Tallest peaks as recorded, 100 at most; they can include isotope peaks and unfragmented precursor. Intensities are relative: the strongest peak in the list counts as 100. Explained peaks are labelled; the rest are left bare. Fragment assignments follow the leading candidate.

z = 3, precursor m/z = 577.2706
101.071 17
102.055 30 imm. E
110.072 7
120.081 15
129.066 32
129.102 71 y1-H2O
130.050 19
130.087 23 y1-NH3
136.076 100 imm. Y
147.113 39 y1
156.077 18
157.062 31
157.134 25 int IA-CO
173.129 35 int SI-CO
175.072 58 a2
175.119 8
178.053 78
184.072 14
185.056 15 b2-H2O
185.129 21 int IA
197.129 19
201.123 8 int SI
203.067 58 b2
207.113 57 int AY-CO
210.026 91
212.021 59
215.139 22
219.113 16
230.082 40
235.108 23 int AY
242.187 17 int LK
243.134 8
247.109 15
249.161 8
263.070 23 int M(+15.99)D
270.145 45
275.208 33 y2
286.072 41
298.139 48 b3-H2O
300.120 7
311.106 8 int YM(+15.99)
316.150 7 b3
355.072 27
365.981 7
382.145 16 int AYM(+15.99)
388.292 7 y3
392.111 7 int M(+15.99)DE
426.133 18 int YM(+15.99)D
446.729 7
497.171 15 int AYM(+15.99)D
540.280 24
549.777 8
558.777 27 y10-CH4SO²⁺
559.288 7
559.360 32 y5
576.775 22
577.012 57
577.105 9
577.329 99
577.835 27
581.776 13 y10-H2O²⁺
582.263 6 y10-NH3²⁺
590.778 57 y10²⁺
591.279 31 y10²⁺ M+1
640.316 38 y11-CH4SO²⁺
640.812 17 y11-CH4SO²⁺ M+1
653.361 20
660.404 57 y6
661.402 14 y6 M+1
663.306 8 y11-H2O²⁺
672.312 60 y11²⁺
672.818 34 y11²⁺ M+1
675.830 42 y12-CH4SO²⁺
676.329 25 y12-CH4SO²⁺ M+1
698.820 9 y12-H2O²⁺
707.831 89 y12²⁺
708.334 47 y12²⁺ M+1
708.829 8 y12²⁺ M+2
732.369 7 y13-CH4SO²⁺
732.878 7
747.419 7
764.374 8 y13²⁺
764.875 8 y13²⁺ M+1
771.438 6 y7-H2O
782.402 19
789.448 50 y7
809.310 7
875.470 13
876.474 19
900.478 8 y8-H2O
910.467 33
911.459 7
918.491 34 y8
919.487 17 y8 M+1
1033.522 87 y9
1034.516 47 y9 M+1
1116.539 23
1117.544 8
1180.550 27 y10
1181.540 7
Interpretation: N(+0.98)SIAYM(+15.99)DEETGNLKK (confidence 0.98)
Theoretical neutral mass: 1728.7876 Da
Precursor mass error: +1.4 ppm
Matched intensity: 61%

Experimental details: Digestion was done with trypsin. The spectra were recorded on Q Exactive.